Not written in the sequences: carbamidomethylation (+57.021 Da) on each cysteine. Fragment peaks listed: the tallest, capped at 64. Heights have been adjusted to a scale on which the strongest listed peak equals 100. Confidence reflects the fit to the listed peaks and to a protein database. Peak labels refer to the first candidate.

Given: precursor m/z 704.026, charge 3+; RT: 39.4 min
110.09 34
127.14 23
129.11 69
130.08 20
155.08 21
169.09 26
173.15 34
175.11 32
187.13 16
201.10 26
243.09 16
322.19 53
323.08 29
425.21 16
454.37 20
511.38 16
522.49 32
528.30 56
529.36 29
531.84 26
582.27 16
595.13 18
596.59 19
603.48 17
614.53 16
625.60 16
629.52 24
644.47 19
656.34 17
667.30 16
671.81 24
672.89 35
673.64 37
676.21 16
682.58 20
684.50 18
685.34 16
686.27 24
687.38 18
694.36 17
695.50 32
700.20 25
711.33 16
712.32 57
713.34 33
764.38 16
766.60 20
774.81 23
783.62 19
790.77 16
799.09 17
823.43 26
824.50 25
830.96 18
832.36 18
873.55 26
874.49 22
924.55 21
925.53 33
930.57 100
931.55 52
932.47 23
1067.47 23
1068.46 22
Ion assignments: 175.11 = y1 +R; 529.36 = y4 +LKL; 644.47 = y5 +D; 873.55 = y8 +GGD; 930.57 = y9 +G; 522.49 = y10^2+ +L; 700.20 = y14^2+; 528.30 = b4; 712.32 = b6 +PS; 1067.47 = b10; 676.21 = b14^2+; 511.38 = y4-H2O; 694.36 = b6-H2O; 667.30 = b14-H2O^2+; 129.11 = a1; 713.34 = b6 isotope; 931.55 = y9 isotope
Candidates:
1. RQQDPSPGSNLGGGDDLKLR, almost certain
Modified residues: none
Molecular formula: C86H144N30O32
Explained intensity: 37%
Backbone bonds with an ion: 9 of 19
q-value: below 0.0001
Organism: Mus musculus
Precursor neutral mass: 2109.056 Da

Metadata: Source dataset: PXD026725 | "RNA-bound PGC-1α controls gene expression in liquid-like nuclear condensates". The specimen is from Mus musculus. The study asks how the C-terminal domain of the transcriptional coactivator PGC-1α binds RNA and assembles protein complexes in muscle cells. Recombinant His-tagged PGC-1α CTD was used to pull down interacting proteins from C2C12 myotube nuclear extracts, with or without RNase treatment, against no-bait controls; TMT proteomics was also performed. Digestion enzyme: trypsin. Fragment m/z values are accurate only to about 0.5.